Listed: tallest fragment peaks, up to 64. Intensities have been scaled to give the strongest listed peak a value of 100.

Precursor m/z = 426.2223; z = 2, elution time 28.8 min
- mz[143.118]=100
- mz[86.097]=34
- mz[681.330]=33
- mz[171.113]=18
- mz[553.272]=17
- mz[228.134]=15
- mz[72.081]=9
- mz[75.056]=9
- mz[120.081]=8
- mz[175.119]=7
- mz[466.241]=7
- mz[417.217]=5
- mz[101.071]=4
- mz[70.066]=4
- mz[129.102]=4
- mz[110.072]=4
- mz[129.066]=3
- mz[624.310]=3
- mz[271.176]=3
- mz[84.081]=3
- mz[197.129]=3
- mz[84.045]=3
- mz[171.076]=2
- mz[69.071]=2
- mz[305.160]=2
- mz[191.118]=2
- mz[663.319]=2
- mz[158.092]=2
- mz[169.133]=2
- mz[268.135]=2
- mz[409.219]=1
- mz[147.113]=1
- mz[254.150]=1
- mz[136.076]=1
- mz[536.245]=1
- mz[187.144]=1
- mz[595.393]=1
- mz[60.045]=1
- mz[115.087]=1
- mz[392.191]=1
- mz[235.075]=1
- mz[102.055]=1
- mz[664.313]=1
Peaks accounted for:
60.045	Imm-S
86.097	Imm-L/I
101.071	internal GA-CO
120.081	Imm-F
129.066	internal GA
143.118	a2
158.092	y1-NH3
171.113	b2
175.119	y1
228.134	b3
268.135	y5-H2O++
305.160	y2-NH3
392.191	y3-NH3
409.219	y3
417.217	precursor-H2O++
466.241	y4
536.245	y5-NH3
553.272	y5
624.310	y6
663.319	y7-H2O
681.330	y7
Proposed peptide: GIGASGSFR (0.99)
Elemental formula: C36H58N12O12 | Monoisotopic mass: 850.4297 Da | Error: +0.4 ppm

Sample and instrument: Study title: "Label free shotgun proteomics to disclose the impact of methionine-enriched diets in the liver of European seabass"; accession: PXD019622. Species of origin: Dicentrarchus labrax. Sample details: material: liver; time: 85 days of feeding. Digested with trypsin. The measurements were made on Q Exactive.